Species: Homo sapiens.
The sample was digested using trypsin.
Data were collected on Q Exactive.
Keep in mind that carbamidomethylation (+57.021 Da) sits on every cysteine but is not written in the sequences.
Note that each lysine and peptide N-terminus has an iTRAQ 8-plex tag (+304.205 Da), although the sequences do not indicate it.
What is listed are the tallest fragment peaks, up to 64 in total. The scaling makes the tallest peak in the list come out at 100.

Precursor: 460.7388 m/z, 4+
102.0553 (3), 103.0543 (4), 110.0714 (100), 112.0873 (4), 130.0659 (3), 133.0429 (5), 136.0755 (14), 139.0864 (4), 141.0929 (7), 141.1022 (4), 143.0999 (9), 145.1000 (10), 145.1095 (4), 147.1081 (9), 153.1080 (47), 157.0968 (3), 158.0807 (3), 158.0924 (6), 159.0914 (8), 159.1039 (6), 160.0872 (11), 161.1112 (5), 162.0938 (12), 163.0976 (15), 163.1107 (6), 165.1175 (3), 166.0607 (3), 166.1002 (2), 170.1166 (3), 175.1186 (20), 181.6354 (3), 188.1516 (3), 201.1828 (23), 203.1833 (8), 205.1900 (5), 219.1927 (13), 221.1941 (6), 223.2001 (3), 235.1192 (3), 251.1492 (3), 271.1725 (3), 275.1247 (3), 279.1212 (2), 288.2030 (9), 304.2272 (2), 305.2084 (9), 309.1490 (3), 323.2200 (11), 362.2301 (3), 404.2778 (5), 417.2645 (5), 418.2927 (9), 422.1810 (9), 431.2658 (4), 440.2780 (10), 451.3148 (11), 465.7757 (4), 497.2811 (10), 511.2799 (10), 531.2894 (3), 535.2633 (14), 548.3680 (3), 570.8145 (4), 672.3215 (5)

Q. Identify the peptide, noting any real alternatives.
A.
1. VRPGFCFHLCSR	0.99

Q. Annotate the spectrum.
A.
- H immonium, 110.0714
- R-NH3 immonium, 112.0873
- C(cam) immonium, 133.0429
- y(1)-NH3+, 158.0924
- y(1)+, 175.1186
- b(1)+, 404.2778
- y(3)+, 422.1810
- b(5)++, 431.2658
- b(6)++, 511.2799
- y(4)+, 535.2633
- y(5)+, 672.3215